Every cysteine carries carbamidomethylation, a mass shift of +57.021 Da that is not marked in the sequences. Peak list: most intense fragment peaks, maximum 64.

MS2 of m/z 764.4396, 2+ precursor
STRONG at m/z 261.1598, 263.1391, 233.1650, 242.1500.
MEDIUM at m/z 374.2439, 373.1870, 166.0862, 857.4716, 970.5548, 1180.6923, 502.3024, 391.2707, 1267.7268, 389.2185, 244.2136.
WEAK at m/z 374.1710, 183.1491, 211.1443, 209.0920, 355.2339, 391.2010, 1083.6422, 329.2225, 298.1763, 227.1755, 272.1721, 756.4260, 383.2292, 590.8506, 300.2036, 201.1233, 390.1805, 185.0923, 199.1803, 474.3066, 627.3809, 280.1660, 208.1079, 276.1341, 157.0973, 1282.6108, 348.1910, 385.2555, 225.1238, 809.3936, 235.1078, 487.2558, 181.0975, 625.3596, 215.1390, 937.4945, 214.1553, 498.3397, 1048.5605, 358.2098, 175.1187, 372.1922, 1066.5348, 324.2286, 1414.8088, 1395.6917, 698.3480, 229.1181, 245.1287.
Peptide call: IFSPIITEELLPR (90%)
Mods: none; Explained intensity: 50%; Backbone bonds with an ion: 11 of 12; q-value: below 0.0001; Protein's organism: Entamoeba histolytica; Observed mass: 1526.865 Da; Residues the ladder does not order: I1-F2
What each peak is: 261.1598 (b2+), 233.1650 (a2+), 857.4716 (y7+), 970.5548 (y8+), 1180.6923 (y10+), 1267.7268 (y11+), 183.1491 (internal PI-CO), 211.1443 (internal PI), 1083.6422 (y9+), 298.1763 (internal SPI), 227.1755 (internal II), 272.1721 (y2+), 756.4260 (y6+), 590.8506 (y10++), 185.0923 (internal SP), 199.1803 (internal II-CO), 627.3809 (y5+), 280.1660 (internal SPI-H2O), 157.0973 (internal SP-CO), 348.1910 (b3+), 385.2555 (y3+), 235.1078 (internal FS), 625.3596 (y11-H2O++), 215.1390 (internal IT), 498.3397 (y4+), 175.1187 (y1+), 324.2286 (internal PII)

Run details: The sample was obtained from Entamoeba histolytica HM-1:IMSS. Sample conditions: strain: HM-1:IMSS; material: trophozoites; genotype: HA-EhRacM overexpression; treatment: DSP crosslinking; medium: BIS medium; extract: anti-HA co-immunoprecipitation eluate. The proteins were cleaved with trypsin. The data come from Orbitrap Fusion Lumos.